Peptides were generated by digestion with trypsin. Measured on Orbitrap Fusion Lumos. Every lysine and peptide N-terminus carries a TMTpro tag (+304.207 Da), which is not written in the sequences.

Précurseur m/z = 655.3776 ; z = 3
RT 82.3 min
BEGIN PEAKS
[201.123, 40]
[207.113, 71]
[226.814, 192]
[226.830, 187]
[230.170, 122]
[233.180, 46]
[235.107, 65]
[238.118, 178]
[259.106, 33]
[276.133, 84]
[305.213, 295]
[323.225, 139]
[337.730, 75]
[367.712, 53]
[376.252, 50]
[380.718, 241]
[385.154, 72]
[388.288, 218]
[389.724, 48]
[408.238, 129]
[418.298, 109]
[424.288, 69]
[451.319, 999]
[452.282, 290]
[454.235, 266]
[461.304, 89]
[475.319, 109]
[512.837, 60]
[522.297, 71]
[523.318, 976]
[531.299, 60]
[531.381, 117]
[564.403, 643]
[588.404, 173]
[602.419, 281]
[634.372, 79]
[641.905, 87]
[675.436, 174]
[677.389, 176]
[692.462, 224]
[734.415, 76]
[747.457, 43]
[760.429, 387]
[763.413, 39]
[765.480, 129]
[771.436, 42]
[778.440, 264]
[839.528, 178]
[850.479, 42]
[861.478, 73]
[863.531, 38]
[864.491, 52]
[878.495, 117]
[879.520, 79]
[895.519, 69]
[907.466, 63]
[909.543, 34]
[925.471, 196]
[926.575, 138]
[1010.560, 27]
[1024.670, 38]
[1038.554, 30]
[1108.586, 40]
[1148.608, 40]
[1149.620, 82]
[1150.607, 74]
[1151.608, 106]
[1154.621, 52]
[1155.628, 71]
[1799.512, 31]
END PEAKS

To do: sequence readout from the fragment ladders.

A precursor at m/z 655.3776 with charge 3+ means a neutral mass of 1963.111 Da.

y ions read from the C-terminal end; the starting point is water plus a proton (19.018):
y1 451.319: +432.301 = K(+304.21)
y2 564.403: +113.084 = L/I
y3 692.462: +128.059 = Q
y4 839.528: +147.066 = F
Final y -> MH+: 1124.59 = unidentified residues

b ladder as read from the N-terminus, with a proton (1.007) as the base:
b1 452.282: +451.275 = F with the terminal +304.21
b2 523.318: +71.036 = A
b4 677.389: +154.071 = a mass that would fit G + P
b5 778.440: +101.051 = T
b6 925.471: +147.031 = M(+15.99)
b7 1038.554: +113.083 = L/I

b 1038.554 plus y 839.528 differs from the neutral mass plus two protons by 87.04 = S

Partial sequence: FA{154.071}TM[Oxidation]LSFQLK. Read L as L or I.

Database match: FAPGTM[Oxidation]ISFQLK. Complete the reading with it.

The gap of 154.071 is PG, calculated 154.074.
Peptide mass: 1963.110 Da (calculated).

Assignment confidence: 0.99
Ion assignments:
- 201.123: int(IS)
- 207.113: int(SF-CO)
- 235.107: int(SF)
- 276.133: int(FQ)
- 305.213: tag ion
- 424.288: a1
- 451.319: y1
- 452.282: b1
- 523.318: b2
- 564.403: y2
- 675.436: y3-NH3
- 677.389: b4
- 692.462: y3
- 760.429: b5-H2O
- 778.440: b5
- 839.528: y4
- 861.478: b6-CH4SO
- 907.466: b6-H2O
- 909.543: y5-NH3
- 925.471: b6
- 1010.560: a7
- 1038.554: b7